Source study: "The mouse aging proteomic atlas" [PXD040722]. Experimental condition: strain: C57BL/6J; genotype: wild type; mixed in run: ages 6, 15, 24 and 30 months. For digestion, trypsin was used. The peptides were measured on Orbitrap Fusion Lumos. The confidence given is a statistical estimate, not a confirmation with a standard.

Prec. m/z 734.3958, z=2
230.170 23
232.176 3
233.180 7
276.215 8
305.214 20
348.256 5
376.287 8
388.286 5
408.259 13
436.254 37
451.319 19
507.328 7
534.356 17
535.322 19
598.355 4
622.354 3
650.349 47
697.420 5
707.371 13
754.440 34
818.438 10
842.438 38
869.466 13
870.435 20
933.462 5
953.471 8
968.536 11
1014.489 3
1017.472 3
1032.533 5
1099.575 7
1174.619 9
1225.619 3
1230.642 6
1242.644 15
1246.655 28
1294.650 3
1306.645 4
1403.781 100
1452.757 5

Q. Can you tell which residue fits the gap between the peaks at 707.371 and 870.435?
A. The separation is 163.064, consistent with tyrosine (Y) at residue mass 163.063.

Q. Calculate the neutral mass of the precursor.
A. Taking the proton mass 1.00728 off the m/z and then multiplying by 2 gives 1466.777 Da.

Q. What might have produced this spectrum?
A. [TMTpro]-MVDGYM[Oxidation]K[TMTpro]
Confidence: 0.99
Next best: n/a

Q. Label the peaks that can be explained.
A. 305.214 = whole tag | 408.259 = a1+ | 436.254 = b1+ | 451.319 = y1+ | 507.328 = a2+ | 534.356 = y2-CH4SO+ | 535.322 = b2+ | 598.355 = y2+ | 622.354 = a3+ | 650.349 = b3+ | 697.420 = y3-CH4SO+ | 707.371 = b4+ | 754.440 = y4-CH4SO+ | 818.438 = y4+ | 842.438 = a5+ | 869.466 = y5-CH4SO+ | 870.435 = b5+ | 933.462 = y5+ | 953.471 = b6-CH4SO+ | 968.536 = y6-CH4SO+ | 1017.472 = b6+ | 1032.533 = y6+